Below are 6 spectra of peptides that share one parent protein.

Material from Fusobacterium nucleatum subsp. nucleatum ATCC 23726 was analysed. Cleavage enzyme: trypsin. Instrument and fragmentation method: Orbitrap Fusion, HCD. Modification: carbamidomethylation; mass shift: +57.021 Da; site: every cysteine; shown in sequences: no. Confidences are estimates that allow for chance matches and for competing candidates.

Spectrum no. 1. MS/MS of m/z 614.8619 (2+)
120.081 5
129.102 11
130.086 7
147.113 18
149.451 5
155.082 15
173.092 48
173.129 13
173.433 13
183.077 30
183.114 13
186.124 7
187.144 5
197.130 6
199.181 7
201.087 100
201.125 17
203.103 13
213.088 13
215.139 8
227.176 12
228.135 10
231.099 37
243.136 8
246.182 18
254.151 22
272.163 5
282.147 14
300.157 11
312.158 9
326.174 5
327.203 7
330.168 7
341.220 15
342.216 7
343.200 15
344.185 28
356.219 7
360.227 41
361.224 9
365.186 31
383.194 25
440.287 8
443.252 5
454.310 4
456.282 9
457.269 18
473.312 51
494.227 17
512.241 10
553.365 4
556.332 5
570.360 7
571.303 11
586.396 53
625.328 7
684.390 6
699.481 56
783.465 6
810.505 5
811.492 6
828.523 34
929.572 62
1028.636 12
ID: EAVTEIILNVK, confident, 99%
Peak identities:
147.113,y1
246.182,y2
360.227,y3
473.312,y4
586.396,y5
699.481,y6
828.523,y7
929.572,y8
1028.636,y9
201.087,b2
300.157,b3
129.102,y1-18
130.086,y1-17
342.216,y3-18
343.200,y3-17
456.282,y4-17
810.505,y7-18
811.492,y7-17
183.077,b2-18
282.147,b3-18
383.194,b4-18
512.241,b5-18
625.328,b6-18
173.092,a2
272.163,a3
173.129,int. VT-28
183.114,int. VT-18
199.181,int. II-28
201.125,int. VT
203.103,int. TE-28
213.088,int. TE-18
215.139,int. EI-28
227.176,int. II
228.135,int. LN
231.099,int. TE
243.136,int. EI
312.158,int. VTE-18
326.174,int. TEI-18
327.203,int. LNV
330.168,int. VTE
341.220,int. ILN
344.185,int. TEI
356.219,int. EII
440.287,int. ILNV
443.252,int. VTEI
457.269,int. TEII

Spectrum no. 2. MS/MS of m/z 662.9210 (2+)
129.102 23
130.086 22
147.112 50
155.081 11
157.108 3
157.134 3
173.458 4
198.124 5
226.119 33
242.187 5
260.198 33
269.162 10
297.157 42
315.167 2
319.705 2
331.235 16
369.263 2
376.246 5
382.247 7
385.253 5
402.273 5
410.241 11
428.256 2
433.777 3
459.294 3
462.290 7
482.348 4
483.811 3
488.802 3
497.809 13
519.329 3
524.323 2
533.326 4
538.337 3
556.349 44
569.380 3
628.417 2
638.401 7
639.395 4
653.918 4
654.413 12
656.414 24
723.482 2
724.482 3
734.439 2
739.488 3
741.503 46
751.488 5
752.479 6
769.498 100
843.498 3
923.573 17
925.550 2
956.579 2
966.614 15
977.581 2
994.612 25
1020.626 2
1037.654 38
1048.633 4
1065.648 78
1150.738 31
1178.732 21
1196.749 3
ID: RVLLSSIPGAAIK, confident, 99%
Peak identities:
147.112,y1
260.198,y2
331.235,y3
402.273,y4
459.294,y5
556.349,y6
843.498,y9
956.579,y10
369.263,b3
482.348,b4
569.380,b5
656.414,b6
769.498,b7
385.253,b7^2+
433.777,b8^2+
923.573,b9
462.290,b9^2+
994.612,b10
497.809,b10^2+
1065.648,b11
533.326,b11^2+
1178.732,b12
129.102,y1-18
130.086,y1-17
242.187,y2-18
638.401,b6-18
319.705,b6-18^2+
751.488,b7-18
376.246,b7-18^2+
977.581,b10-17
488.802,b10-18^2+
524.323,b11-18^2+
628.417,a6
741.503,a7
966.614,a10
1037.654,a11
1150.738,a12
653.918,prec-18^2+
654.413,prec-17^2+
155.081,int. PG
226.119,int. PGA
297.157,int. PGAA
410.241,int. PGAAI

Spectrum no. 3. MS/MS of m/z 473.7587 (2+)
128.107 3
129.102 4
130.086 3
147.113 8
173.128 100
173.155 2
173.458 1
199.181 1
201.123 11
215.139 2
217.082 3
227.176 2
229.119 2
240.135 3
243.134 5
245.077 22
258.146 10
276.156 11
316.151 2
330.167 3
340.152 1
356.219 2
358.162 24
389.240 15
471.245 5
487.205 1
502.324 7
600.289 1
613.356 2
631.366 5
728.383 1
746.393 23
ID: SLDEILEK, confident, 99%
Peak identities:
147.113,y1
276.156,y2
389.240,y3
502.324,y4
631.366,y5
746.393,y6
201.123,b2
316.151,b3
129.102,y1-18
130.086,y1-17
258.146,y2-18
613.356,y5-18
728.383,y6-18
173.128,a2
199.181,int. IL-28
215.139,int. EI-28
217.082,int. DE-28
227.176,int. IL
229.119,int. LD
243.134,int. EI
245.077,int. DE
340.152,int. LDE-18
356.219,int. EIL
358.162,int. LDE
471.245,int. LDEI

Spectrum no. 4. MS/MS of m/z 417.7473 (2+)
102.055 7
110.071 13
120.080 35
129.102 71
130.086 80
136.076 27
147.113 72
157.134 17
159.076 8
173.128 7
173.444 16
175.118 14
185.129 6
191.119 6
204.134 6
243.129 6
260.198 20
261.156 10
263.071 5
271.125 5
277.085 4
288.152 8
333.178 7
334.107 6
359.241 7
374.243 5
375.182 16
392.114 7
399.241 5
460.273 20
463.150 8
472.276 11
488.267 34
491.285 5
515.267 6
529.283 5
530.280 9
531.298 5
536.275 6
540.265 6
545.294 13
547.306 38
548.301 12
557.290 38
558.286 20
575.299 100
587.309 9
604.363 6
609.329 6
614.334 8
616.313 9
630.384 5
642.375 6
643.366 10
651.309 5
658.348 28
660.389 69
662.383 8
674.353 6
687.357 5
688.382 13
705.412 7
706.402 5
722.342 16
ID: RMSLSIK, fairly confident, 95%
Peak identities:
147.113,y1
260.198,y2
288.152,b2
375.182,b3
488.267,b4
575.299,b5
688.382,b6
129.102,y1-18
130.086,y1-17
271.125,b2-17
557.290,b5-18
460.273,a4
547.306,a5
660.389,a6

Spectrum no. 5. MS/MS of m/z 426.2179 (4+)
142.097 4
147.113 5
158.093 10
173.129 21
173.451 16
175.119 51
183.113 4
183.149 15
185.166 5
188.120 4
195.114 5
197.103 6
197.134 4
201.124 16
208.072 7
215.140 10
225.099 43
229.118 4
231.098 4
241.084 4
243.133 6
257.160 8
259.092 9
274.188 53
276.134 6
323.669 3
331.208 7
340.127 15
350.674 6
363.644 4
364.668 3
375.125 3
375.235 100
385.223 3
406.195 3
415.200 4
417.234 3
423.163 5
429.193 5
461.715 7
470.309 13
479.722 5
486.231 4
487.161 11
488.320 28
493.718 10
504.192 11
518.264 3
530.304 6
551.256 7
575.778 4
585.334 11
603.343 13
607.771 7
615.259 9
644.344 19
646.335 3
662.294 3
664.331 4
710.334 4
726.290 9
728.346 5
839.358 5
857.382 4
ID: SHDM[Oxidation]KIEELDLTVR, confident, 99%
Peak identities:
175.119,y1
274.188,y2
375.235,y3
188.120,y3^2+
488.320,y4
603.343,y5
225.099,b2
340.127,b3
487.161,b4
615.259,b5
728.346,b6
364.668,b6^2+
857.382,b7
429.193,b7^2+
493.718,b8^2+
607.771,b10^2+
158.093,y1-17
257.160,y2-17
470.309,y4-18
585.334,y5-18
423.163,b4-64
551.256,b5-64
710.334,b6-18
197.103,a2
173.129,int. TV-28
183.113,int. TV-18
201.124,int. TV
215.140,int. LT
229.118,int. LD
231.098,int. EE-28
241.084,int. EE-18
243.133,int. IE
259.092,int. EE
518.264,int. M[Oxidation]KIE

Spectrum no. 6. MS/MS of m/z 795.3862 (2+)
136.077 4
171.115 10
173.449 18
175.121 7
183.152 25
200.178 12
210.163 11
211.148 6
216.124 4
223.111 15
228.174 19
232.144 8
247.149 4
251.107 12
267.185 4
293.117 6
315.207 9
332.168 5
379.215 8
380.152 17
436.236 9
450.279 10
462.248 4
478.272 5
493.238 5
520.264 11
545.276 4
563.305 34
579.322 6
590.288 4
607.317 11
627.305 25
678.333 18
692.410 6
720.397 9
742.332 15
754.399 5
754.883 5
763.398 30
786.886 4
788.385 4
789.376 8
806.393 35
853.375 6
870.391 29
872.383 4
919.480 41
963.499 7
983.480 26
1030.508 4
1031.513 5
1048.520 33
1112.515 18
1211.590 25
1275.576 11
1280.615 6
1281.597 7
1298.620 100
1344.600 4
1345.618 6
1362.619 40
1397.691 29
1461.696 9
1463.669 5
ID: KVSYEIQDTM[Oxidation]FGR, confident, 99%
Peak identities:
175.121,y1
232.144,y2
379.215,y3
627.305,y5
742.332,y6
870.391,y7
983.480,y8
1112.515,y9
1275.576,y10
1362.619,y11
1461.696,y12
228.174,b2
315.207,b3
478.272,b4
607.317,b5
720.397,b6
963.499,b8
1211.590,b10
563.305,y5-64
678.333,y6-64
806.393,y7-64
919.480,y8-64
1048.520,y9-64
1298.620,y11-64
1344.600,y11-18
1397.691,y12-64
210.163,b2-18
211.148,b2-17
590.288,b5-17
200.178,a2
450.279,a4
579.322,a5
692.410,a6
763.398,prec-64^2+
786.886,prec-17^2+
380.152,int. SYE
493.238,int. SYEI
136.077,Y immonium

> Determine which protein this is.
DNA-directed RNA polymerase subunit alpha (rpoA, Q8RE44).

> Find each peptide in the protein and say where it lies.
RVLLSSIPGAAIK (44-56), EAVTEIILNVK (75-85), RMSLSIK (98-104), KVSYEIQDTMFGR (177-189), SHDMKIEELDLTVR (257-270), SLDEILEK (304-311).

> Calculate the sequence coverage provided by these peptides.
That is 66 of 326 residues, so 20%.